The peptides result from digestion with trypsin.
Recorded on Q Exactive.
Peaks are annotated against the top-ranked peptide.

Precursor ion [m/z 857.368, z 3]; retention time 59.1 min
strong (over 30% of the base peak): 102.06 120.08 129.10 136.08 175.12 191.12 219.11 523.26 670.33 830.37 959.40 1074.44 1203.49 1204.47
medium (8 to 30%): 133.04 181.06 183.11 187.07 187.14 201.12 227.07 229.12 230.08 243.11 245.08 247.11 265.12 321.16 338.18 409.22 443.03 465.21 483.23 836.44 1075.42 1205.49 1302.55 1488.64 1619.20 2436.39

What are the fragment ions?
175.12 y1 +R, 338.18 y2 +Y, 409.22 y3 +A, 523.26 y4 +N, 670.33 y5 +F, 830.37 y6 +C(+57.02), 959.40 y7 +E, 1074.44 y8 +D, 1203.49 y9 +E, 1302.55 y10 +V, 219.11 b2 +AF, 483.23 b4 +YT, 321.16 y2-NH3, 465.21 b4-H2O, 191.12 a2, 187.07 int. EG, 201.12 int. ID-CO, 227.07 int. ED-H2O, 229.12 int. ID, 230.08 int. DGG, 243.11 int. GGQ, 245.08 int. ED, 247.11 int. YT-H2O, 265.12 int. YT, 102.06 E immonium, 120.08 F immonium, 133.04 C(cam) immonium, 136.08 Y immonium

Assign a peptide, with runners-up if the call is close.
AFYTIDGGQEGEVEDEC(+57.02)FNAYR (99%)

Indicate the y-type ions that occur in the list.
y1, y2, y3, y4, y5, y6, y7, y8, y9 and y10.

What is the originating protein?
Peptidase T (pepT, A0A0B7GVF1, Treponema phagedenis), residues 200 to 221.

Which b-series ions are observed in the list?
b2 and b4.

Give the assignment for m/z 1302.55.
Ion y10 is the peak at m/z 1302.55: the last 10 residues (VEDECFNAYR), charge 1+.